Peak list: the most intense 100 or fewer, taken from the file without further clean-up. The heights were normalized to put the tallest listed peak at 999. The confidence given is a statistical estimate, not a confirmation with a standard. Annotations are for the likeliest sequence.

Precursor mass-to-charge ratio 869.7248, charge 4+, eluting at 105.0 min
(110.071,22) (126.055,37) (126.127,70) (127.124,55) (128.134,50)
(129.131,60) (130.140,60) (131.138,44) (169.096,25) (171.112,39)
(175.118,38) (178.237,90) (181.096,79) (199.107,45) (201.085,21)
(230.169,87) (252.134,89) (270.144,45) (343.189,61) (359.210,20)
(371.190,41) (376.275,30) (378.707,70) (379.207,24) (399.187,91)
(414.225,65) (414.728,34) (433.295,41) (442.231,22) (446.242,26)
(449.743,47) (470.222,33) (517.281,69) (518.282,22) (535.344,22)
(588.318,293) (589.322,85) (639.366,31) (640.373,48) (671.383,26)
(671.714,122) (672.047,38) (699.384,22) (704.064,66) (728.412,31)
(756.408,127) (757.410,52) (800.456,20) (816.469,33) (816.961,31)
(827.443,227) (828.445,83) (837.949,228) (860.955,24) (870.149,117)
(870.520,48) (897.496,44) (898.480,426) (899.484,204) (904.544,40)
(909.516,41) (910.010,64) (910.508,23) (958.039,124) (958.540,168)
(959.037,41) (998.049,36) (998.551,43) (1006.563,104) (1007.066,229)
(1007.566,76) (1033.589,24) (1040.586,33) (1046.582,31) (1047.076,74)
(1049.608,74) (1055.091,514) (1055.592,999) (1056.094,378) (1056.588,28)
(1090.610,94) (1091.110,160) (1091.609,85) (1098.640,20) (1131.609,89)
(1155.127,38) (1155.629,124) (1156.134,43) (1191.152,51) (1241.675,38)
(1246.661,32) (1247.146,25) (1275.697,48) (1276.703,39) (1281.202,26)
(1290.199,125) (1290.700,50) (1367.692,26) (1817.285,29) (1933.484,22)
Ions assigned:
* 1055.59 = y20++ isotope
* 1055.09 = y20++
* 898.48 = b8+
* 1056.09 = y20++ 2nd isotope
* 588.32 = b4+
* 1007.07 = y19++ isotope
* 827.44 = b7+
* 899.48 = b8+ isotope
* 958.54 = y18++ isotope
* 1091.11 = y21++ isotope
* 756.41 = b6+
* 958.04 = y18++
* 1006.56 = y19++
* 1090.61 = y21++
* 399.19 = int(PTAE)
* 252.13 = int(APT-H2O)
* 230.17 = whole tag
* 589.32 = b4+ isotope
* 1091.61 = y21++ 2nd isotope
* 828.45 = b7+ isotope
* 1007.57 = y19++ 2nd isotope
* 1049.61 = y10+
* 1047.08 = y20-NH3++ isotope
* 126.13 = tag reporter
* 517.28 = b3+
* 910.01 = y17++ isotope
* 129.13 = tag reporter
* 130.14 = tag reporter
* 127.12 = tag reporter
* 757.41 = b6+ isotope
* 128.13 = tag reporter
* 1275.70 = y12+
* 640.37 = y6+
* 270.14 = int(APT)
* 131.14 = tag reporter
* 998.55 = y19-NH3++ isotope
* 909.52 = y17++
* 959.04 = y18++ 2nd isotope
* 1276.70 = y12+ isotope
* 175.12 = y1+
* 1155.13 = y22++
* 998.05 = y19-NH3++
* 816.47 = y15++
* 470.22 = int(PTAEA)
* 728.41 = a6+
* 1046.58 = y20-NH3++
* 1056.59 = y20++ 3rd isotope
* 671.38 = y19+++
* 1367.69 = b13+
* 446.24 = b2+
* 910.51 = y17++ 2nd isotope
* 518.28 = b3+ isotope
* 359.21 = b1+
Likeliest peptide: (tmt)-ESAAPAAAPTAEAPPPSVVTRPEPQALPSPAIR
Match confidence: high
Runners-up: n/a
Mods: a TMT 6/10/11-plex tag on the N-terminus
Calculated mass: 3474.8674 Da
Error: +0.8 ppm
Share of listed intensity explained: 72%
Backbone bonds with an ion: 18 of 32
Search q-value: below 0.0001
Protein: RNA helicase (DDX17, A0ABI7YED6)
Protein's organism: Felis catus
Precursor neutral mass: 3474.870 Da

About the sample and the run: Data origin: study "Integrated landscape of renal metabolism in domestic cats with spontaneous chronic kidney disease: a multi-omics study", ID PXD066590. The sample derives from Felis catus. Conditions of this sample: material: kidney cortex. The digestion used trypsin. Instrument = Orbitrap Fusion Lumos.